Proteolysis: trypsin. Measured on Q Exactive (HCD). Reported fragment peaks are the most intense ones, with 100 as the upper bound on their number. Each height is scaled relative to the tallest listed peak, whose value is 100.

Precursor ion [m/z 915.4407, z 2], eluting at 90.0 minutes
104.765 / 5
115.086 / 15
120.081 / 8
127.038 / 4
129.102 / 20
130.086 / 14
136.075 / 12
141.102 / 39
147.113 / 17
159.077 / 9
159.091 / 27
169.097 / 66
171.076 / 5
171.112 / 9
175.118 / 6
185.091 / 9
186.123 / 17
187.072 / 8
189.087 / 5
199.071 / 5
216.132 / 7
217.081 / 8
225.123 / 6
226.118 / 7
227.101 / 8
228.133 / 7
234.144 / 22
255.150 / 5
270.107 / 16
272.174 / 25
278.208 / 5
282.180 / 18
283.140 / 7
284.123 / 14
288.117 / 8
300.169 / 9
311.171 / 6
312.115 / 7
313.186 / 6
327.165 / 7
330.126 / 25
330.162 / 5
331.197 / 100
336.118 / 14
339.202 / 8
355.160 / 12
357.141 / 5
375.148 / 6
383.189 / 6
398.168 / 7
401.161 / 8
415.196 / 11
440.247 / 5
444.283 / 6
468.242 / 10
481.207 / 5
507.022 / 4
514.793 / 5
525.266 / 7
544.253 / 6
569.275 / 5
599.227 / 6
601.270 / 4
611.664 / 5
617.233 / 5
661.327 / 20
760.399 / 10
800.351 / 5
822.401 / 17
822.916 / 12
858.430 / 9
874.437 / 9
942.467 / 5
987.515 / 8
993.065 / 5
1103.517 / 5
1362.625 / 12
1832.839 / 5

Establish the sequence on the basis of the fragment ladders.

Given a precursor m/z of 915.4407 and a charge of 2+, the neutral mass equals 1828.867 Da.

y series | from C-terminus | start H2O + H+ (19.018):
y1 147.113: +128.095 = K
y2 234.144: +87.031 = S
y3 331.197: +97.053 = P
y4 444.283: +113.086 = L/I
y6 661.327: +217.044 = a gap (could be C(+57.02) + G, in either order)
y7 760.399: +99.072 = V
y8 874.437: +114.038 = N
y9 987.515: +113.078 = L/I
y? 1362.625: +375.110 = an unassigned stretch
From the end of the y ladder to the whole peptide (MH+): 467.25 = an unassigned stretch

From the N-terminus, the b series, with one proton (1.007) as its origin:
b? 187.072: +186.065 = a gap (could be W, or A + D, or E + G, in either order)
b? 284.123: +97.051 = P
b? 355.160: +71.037 = A
b? 468.242: +113.082 = L/I
b? 525.266: +57.024 = G

Between the cleavages of b 525.266 and y 987.515, by the precursor mass: 318.10 = an unassigned stretch

Partial sequence: <186.065>PALG<318.10>LNV<217.044>LPSK. Leu and Ile weigh the same, so both are written L.

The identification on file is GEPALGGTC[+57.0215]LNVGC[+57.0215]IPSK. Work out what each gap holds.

Gap 186.065 -> GE (186.064)
Gap 318.10 -> GTC[+57.0215] (318.100)
Gap 217.044 -> GC[+57.0215] (217.052)
Whole peptide: calculated 1828.881 Da, measured 1828.867.

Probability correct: 99%
Fragment assignments: 331.197 y3 | 234.144 y2 | 129.102 y1-H2O | 661.327 y6 | 282.180 int(PAL) | 147.113 y1 | 822.401 y16++ | 284.123 b3 | 130.086 y1-NH3 | 1362.625 y13 | 355.160 b4 | 468.242 b5 | 760.399 y7 | 159.077 a2 | 874.437 y8 | 339.202 int(PALG) | 187.072 b2 | 987.515 y9 | 228.133 int(LGG) | 525.266 b6 | 216.132 y2-H2O | 327.165 a4 | 444.283 y4 | 313.186 y3-H2O | 440.247 a5